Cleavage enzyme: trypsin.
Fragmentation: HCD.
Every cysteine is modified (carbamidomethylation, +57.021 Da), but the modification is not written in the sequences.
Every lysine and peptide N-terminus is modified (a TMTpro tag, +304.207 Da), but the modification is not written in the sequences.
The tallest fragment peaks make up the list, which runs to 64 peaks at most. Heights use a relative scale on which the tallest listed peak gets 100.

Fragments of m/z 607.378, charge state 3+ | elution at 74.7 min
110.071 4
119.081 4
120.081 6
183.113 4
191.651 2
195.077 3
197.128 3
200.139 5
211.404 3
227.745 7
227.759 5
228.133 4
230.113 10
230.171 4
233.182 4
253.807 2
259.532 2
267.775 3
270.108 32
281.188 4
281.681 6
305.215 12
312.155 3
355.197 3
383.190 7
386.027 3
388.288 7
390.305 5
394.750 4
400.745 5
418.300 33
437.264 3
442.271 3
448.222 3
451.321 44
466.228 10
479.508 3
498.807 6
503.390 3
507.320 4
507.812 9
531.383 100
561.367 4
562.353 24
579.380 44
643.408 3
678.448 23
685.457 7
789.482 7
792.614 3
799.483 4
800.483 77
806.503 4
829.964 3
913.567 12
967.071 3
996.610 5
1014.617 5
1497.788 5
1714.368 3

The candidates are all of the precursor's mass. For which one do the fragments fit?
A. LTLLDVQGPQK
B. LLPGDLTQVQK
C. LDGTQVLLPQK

LLPGDLTQVQK, listed as B. Counting the matched b and y ions gives 3 for A, 10 for B and 3 for C.

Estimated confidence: near certain, 99%
Annotated peaks: internal QV-CO = 200.139, internal QV = 228.133, internal TQ = 230.113, internal PGD = 270.108, y2-NH3²⁺ = 281.681, cleaved tag = 305.215, internal LPGD = 383.190, a1 = 390.305, b1 = 418.300, y1 = 451.321, a2 = 503.390, b2 = 531.383, y2-H2O = 561.367, y2-NH3 = 562.353, y2 = 579.380, y3 = 678.448, b4 = 685.457, y4-NH3 = 789.482, b5 = 800.483, y4 = 806.503, b6 = 913.567, b7-H2O = 996.610, b7 = 1014.617